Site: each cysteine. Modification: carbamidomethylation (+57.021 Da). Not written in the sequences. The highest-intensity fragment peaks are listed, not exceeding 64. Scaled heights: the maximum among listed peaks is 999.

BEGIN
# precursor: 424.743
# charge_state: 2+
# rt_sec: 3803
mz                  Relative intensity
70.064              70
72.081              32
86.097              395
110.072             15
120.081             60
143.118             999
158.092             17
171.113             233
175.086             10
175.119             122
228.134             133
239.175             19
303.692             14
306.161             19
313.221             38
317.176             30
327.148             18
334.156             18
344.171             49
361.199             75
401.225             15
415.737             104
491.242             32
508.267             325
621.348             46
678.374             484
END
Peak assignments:
mz,ion
175.119,y_1 +R
361.199,y_2 +W
508.267,y_3 +F
621.348,y_4 +L
678.374,y_5 +G
171.113,b_2 +GL
228.134,b_3 +G
158.092,y_1-NH3
344.171,y_2-NH3
491.242,y_3-NH3
143.118,a_2
415.737,precursor-H2O 2+
306.161,int. FW-CO
334.156,int. FW
86.097,imm(L/I)
120.081,imm(F)
Call: GLGLFWR
How sure: confident
Mods: none | Elemental formula: C42H61N11O8 | Calculated monoisotopic mass: 847.4705 Da | Share of listed intensity explained: 92% | Backbone bonds with an ion: 5 of 6 | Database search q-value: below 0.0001 | Source protein: CMP/dCMP-type deaminase domain-containing protein (SMACR_02420, A0A8S8ZJE8) | Residues: 380-386 | Measured neutral mass: 847.471 Da | Order not fixed by the main ion series: G1-L2

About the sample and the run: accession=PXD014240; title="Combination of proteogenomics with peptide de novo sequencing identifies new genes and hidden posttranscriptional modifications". In terms of species, the sample is from Sordaria macrospora. Recorded for this sample: strain: R19027 (wild type); genotype: wild type; genome: PRJNA391581; material: mycelium; time: 7 days; medium: BMM liquid medium; method: trypsin digestion, pH 8. Digestion was done with trypsin.